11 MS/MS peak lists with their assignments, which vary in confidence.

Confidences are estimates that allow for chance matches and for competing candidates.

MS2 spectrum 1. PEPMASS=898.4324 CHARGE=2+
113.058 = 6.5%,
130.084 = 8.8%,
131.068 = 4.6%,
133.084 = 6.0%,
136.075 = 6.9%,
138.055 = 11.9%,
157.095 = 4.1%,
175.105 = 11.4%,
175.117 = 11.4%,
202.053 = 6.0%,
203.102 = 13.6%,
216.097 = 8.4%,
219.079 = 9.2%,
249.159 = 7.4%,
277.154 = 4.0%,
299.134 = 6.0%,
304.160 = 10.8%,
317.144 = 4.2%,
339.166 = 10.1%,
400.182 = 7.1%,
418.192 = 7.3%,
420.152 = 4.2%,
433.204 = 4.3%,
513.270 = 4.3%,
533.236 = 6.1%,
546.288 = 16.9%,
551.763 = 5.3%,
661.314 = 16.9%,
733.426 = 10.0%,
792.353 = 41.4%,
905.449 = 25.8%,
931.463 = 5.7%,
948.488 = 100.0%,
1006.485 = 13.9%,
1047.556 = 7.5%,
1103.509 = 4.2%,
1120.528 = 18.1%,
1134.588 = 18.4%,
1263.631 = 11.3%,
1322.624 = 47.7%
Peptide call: AM(+15.99)SNLESVPGGYSALQR, 90%
Taxon: Drosophila melanogaster | Order not shown by the fragments: A1-M2, S3-N4, P9-Q16
Fragment matches: y1 (175.12), y9 (948.49), y10 (1047.56), y11 (1134.59), y12 (1263.63), b2 (219.08), b4 (420.15), b5 (533.24), y9-NH3 (931.46), Y immonium (136.08)

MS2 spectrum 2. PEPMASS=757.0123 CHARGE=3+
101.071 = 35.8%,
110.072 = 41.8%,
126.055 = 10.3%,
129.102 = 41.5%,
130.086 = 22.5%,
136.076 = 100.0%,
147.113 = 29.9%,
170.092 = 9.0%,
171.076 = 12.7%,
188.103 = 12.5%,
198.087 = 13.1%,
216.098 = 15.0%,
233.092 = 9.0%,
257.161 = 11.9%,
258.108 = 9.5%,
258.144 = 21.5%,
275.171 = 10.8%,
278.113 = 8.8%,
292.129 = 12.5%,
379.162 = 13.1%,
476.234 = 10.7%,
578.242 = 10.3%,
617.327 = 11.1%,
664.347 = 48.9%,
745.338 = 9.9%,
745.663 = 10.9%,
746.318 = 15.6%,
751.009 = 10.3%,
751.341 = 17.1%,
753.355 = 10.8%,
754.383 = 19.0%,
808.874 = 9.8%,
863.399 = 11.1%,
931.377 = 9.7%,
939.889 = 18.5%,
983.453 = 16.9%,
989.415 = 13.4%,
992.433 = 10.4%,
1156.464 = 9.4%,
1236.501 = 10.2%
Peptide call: QSYQEQHSANINDHENVQK, 90%
Order not shown by the fragments: Q1-S2, Q4-Q6, H7-I11, N12-D13, E15-V17
Fragment matches: y1 (147.11), y2 (275.17), y5 (617.33), y6 (754.38), y8 (983.45), y13 2+ (753.36), b2 (216.10), b3 (379.16), y1-H2O (129.10), y1-NH3 (130.09), y2-H2O (257.16), y2-NH3 (258.14), y14-NH3 2+ (808.87), b2-H2O (198.09), b10-NH3 (1156.46), b10-H2O 2+ (578.24), b16-NH3 2+ (939.89), b17-NH3 2+ (989.42), a1 (101.07), a2 (188.10), p-H2O 3+ (751.01), p-NH3 3+ (751.34), QE internal (258.11), YQ internal (292.13), H immonium (110.07), Y immonium (136.08)

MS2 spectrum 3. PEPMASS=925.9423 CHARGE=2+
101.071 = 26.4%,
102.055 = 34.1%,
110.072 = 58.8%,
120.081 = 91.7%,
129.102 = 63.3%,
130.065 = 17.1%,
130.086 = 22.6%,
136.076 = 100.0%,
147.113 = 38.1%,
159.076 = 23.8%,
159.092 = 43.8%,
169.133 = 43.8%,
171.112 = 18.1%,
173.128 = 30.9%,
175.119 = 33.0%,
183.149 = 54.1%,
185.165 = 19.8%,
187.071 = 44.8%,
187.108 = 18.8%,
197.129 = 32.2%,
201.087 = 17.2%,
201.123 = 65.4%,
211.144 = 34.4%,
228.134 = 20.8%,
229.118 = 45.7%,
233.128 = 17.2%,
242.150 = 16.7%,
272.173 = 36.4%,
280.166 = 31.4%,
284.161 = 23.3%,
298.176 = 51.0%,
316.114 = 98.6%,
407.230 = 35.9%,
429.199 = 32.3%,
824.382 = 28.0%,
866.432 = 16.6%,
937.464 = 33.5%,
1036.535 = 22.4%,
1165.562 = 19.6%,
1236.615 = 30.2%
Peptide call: DAELWAEVLSESNPYK, 99%
Taxon: Drosophila melanogaster | Order not shown by the fragments: D1-A2, A6-E7, S10-N13, P14-Y15
Fragment matches: y1 (147.11), y3 (407.23), y7 (824.38), y8 (937.46), y9 (1036.54), y11 (1236.62), b2 (187.07), b3 (316.11), b4 (429.20), y1-H2O (129.10), y1-NH3 (130.09), a2 (159.08), E immonium (102.06), Y immonium (136.08), W immonium (159.09)

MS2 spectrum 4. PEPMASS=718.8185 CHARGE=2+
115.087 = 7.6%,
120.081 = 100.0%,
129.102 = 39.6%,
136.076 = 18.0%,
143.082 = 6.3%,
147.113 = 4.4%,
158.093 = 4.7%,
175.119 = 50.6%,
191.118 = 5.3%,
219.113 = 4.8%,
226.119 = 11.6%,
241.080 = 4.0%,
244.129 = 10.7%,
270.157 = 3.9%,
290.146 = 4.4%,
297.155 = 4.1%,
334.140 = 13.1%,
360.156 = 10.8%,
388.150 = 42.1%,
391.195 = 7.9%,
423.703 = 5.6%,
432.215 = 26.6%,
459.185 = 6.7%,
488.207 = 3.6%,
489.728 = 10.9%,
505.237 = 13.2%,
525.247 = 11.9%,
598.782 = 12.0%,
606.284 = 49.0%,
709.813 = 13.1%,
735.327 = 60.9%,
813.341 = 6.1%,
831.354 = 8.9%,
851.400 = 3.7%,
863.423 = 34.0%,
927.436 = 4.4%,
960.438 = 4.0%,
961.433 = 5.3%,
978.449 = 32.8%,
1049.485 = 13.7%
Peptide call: (-17.03)-QEFADKETNTDR, 99%
Taxon: Drosophila melanogaster | Order not shown by the fragments: Q1-E2
Fragment matches: y1 (175.12), y2 (290.15), y3 (391.20), y4 (505.24), y5 (606.28), y6 (735.33), y7 (863.42), y7 2+ (432.22), y8 (978.45), y8 2+ (489.73), y9 (1049.49), y9 2+ (525.25), y10 2+ (598.78), b2 (241.08), b3 (388.15), b4 (459.19), b7 (831.35), y1-NH3 (158.09), y4-NH3 (488.21), y7-NH3 2+ (423.70), y8-H2O (960.44), b7-H2O (813.34), a3 (360.16), p-H2O 2+ (709.81), FA-CO internal (191.12), FA internal (219.11), DK internal (244.13), FAD internal (334.14), F immonium (120.08)

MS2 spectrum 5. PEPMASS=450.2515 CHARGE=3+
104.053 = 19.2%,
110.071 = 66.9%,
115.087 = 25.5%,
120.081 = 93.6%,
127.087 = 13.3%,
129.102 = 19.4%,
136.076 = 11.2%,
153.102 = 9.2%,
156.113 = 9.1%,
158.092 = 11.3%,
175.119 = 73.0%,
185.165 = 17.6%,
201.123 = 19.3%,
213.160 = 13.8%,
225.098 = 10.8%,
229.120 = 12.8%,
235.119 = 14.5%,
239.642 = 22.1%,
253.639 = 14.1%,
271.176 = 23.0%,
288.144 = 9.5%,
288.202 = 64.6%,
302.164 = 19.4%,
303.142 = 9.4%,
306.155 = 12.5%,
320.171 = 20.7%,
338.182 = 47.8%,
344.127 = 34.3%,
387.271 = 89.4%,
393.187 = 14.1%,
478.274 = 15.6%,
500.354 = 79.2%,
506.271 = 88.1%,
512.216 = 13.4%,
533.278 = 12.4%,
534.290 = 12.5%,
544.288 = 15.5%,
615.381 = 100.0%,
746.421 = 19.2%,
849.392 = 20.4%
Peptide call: LSHPAPMDLVLR, 99%
Taxon: Drosophila melanogaster | Order not shown by the fragments: L1-S2, P4-A5
Fragment matches: y1 (175.12), y2 (288.20), y3 (387.27), y4 (500.35), y5 (615.38), y6 (746.42), b2 (201.12), b3 (338.18), b5 (506.27), b5 2+ (253.64), b6 2+ (302.16), b8 (849.39), y1-NH3 (158.09), y2-NH3 (271.18), b3-H2O (320.17), a5 (478.27), LV-CO internal (185.17), LV internal (213.16), SH internal (225.10), DL internal (229.12), HP internal (235.12), HPA internal (306.16), PMD internal (344.13), SHPA internal (393.19), PAPMD internal (512.22), M immonium (104.05), H immonium (110.07)

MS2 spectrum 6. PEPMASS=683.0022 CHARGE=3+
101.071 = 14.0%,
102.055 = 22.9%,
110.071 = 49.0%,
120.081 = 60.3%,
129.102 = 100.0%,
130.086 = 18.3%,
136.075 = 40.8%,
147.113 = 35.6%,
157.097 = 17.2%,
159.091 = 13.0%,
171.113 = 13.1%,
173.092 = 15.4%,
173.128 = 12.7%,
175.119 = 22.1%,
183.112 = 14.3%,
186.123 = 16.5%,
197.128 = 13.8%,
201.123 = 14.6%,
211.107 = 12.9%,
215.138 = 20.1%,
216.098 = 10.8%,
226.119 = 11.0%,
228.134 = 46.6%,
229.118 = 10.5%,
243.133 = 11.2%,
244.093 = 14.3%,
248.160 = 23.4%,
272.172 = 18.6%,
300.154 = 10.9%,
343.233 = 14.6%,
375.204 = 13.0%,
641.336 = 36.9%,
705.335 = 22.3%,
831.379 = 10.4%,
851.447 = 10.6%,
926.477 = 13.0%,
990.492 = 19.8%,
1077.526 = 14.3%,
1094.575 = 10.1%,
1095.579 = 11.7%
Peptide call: INEADLEGKSPEEVEM(+15.99)LK, 60%
Fragment matches: y1 (147.11), y8 (990.49), y9 (1077.53), b2 (228.13), y1-H2O (129.10), y1-NH3 (130.09), y3-CH4SO (343.23), y8-CH4SO (926.48), b2-NH3 (211.11), E immonium (102.06)

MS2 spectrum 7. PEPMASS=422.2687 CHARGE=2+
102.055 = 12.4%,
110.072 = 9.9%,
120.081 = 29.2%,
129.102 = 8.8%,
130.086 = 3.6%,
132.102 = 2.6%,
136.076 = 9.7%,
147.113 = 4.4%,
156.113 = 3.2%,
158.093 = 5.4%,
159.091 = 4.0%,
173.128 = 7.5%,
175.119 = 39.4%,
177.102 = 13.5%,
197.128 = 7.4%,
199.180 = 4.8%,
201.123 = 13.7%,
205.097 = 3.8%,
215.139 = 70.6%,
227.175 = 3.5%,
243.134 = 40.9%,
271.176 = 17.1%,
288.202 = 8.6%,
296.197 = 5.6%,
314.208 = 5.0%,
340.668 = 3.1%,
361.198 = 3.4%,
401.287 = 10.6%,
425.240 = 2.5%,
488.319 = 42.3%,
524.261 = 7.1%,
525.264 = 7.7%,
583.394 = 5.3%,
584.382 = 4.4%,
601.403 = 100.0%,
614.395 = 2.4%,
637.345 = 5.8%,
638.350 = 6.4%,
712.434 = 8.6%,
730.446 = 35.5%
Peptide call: LELSILR, 95%
Order not shown by the fragments: none
Fragment matches: y1 (175.12), y2 (288.20), y3 (401.29), y4 (488.32), y5 (601.40), y6 (730.45), b2 (243.13), y1-NH3 (158.09), y2-NH3 (271.18), y5-H2O (583.39), y5-NH3 (584.38), y6-H2O (712.43), b4-H2O (425.24), a2 (215.14), LS-CO internal (173.13), IL-CO internal (199.18), LS internal (201.12), IL internal (227.18), LSI-H2O internal (296.20), LSI internal (314.21), E immonium (102.06)

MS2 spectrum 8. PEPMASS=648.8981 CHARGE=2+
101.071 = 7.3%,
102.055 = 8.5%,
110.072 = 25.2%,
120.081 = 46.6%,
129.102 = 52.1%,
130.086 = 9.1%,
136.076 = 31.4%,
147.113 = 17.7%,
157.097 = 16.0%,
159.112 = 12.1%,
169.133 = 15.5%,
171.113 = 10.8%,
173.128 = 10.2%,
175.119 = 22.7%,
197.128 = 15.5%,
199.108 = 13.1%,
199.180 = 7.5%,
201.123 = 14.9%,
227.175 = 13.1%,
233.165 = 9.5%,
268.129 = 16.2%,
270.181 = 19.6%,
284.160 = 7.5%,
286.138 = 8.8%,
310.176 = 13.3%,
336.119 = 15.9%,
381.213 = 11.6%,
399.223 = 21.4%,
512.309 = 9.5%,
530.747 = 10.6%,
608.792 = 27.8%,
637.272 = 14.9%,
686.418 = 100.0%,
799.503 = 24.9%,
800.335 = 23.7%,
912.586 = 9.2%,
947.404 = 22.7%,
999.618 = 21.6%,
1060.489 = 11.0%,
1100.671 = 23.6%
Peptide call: VPTSLIPTTLVR, 99%
Taxon: Drosophila melanogaster | Order not shown by the fragments: V1-P2, P7-V11
Fragment matches: y1 (175.12), y6 (686.42), y7 (799.50), y8 (912.59), y9 (999.62), y10 (1100.67), b2 (197.13), a2 (169.13), a3 (270.18), PTS-H2O internal (268.13), PTS internal (286.14), PTSL internal (399.22), PTSLI internal (512.31)

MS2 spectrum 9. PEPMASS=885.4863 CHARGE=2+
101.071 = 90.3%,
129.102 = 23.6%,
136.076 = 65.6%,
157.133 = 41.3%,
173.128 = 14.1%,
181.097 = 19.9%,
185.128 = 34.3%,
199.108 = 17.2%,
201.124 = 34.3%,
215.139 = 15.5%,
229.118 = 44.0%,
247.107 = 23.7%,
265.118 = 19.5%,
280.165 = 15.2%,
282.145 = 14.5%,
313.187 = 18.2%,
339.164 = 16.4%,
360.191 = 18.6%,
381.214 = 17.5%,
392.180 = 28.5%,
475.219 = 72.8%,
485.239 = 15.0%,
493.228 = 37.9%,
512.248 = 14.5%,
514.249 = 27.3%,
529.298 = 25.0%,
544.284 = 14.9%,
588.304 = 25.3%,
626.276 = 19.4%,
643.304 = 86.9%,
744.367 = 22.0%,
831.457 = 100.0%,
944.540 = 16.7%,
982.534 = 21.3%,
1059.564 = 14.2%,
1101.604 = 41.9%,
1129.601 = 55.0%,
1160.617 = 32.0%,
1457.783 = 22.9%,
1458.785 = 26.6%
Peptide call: ALQPTVTDIPSATQLSK, 90%
Order not shown by the fragments: A1-L2, P4-V6, P10-K17
Fragment matches: y8 (831.46), y9 (944.54), y10 (1059.56), y11 (1160.62), y14 (1457.78), b2 (185.13), b3 (313.19), y1-H2O (129.10), a2 (157.13), PSATQ internal (485.24), PTVTD internal (514.25), Q immonium (101.07), y14 13C (1458.79)

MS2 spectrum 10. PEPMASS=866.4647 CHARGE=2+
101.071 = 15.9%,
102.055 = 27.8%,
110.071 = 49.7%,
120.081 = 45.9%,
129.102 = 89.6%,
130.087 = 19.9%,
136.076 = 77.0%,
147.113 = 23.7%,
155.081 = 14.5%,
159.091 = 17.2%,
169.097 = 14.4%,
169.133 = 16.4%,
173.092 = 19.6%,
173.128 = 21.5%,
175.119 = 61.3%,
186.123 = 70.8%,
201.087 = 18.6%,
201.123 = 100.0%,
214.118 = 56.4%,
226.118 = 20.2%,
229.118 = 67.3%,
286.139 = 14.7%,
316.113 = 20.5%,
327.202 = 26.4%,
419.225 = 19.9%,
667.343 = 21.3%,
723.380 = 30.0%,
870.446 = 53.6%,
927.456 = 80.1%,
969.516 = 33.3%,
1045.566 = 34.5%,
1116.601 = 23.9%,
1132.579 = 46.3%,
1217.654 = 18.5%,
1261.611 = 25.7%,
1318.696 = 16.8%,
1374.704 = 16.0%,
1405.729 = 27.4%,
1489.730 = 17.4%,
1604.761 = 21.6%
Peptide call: NVLSTTASSVNALIADR, 90%
Order not shown by the fragments: N1-V2, S8-D16
Fragment matches: y1 (175.12), y10 (1045.57), y11 (1116.60), y12 (1217.65), y13 (1318.70), y14 (1405.73), b2 (214.12), b3 (327.20), a2 (186.12)

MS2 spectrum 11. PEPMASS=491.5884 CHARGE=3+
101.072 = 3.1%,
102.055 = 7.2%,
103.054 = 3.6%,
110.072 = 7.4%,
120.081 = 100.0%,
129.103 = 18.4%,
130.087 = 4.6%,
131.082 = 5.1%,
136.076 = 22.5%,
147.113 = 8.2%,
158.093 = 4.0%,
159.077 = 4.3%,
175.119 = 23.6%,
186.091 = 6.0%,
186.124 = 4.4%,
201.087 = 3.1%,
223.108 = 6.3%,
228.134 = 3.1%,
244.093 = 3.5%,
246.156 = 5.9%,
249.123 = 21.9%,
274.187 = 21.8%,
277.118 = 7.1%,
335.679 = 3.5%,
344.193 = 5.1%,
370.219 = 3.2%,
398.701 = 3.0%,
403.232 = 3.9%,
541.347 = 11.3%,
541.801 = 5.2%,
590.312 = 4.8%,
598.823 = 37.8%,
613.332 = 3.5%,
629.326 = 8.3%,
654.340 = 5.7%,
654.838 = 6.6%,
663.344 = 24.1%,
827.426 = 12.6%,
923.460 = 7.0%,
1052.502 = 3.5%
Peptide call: FENVRPTPEEVR, 99%
Order not shown by the fragments: V4-R5, P6-T7, P8-E9
Fragment matches: y1 (175.12), y2 (274.19), y3 (403.23), y5 (629.33), y7 (827.43), y9 2+ (541.80), y10 2+ (598.82), y11 2+ (663.34), b2 (277.12), y1-NH3 (158.09), y10-NH3 2+ (590.31), y11-H2O 2+ (654.34), y11-NH3 2+ (654.84), a2 (249.12), EN internal (244.09), NVR internal (370.22), E immonium (102.06), F immonium (120.08)

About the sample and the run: The analysed material came from Drosophila melanogaster. Enzyme used for proteolysis: trypsin. For these measurements the instrument was Q Exactive and fragmentation was done by HCD.